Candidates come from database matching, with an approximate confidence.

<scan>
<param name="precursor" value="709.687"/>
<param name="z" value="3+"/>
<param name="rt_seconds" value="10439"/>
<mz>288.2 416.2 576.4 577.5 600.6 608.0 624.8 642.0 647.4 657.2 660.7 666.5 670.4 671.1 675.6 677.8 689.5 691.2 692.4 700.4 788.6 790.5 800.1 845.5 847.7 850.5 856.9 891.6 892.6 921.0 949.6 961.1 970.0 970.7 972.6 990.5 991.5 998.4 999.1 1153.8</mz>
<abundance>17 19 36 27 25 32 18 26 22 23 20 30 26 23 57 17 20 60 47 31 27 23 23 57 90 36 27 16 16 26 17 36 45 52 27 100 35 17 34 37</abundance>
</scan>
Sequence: FVSEIVDTVYEGGDSIQVGL, 0.99
Modifications: none
Formula: C95H147N21O34
Theoretical neutral mass: 2126.0419 Da
Share of listed intensity explained: 56%
Bonds covered: 13 of 19
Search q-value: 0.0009
Specificity: one end was not made by the enzyme
Order not shown by the fragments: F1-I5, G13-S15
Matched peaks: b9 at 990.5, b16-H2O²⁺ at 847.7, b6 at 675.6, y9 at 845.5, b18²⁺ at 970.0, b10 at 1153.8, b18-H2O²⁺ at 961.1, b5 at 576.4, b9 isotope at 991.5, y8 at 788.6, b9-H2O at 972.6, b16²⁺ at 856.9, b11²⁺ at 642.0, b12²⁺ at 670.4, b15²⁺ at 800.1, b7 at 790.5, y4 at 416.2, y3 at 288.2, b19²⁺ at 998.4, b8 at 891.6

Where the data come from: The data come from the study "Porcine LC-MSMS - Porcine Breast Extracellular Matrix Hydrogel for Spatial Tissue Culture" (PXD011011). Biological source: Sus scrofa domesticus. Conditions of this sample: material: decellularized breast fatty tissue extracellular matrix. Enzymatic digestion was performed using trypsin. Spectrometer: LTQ Orbitrap Elite. Low-resolution MS/MS; allow 0.5 m/z on fragment masses.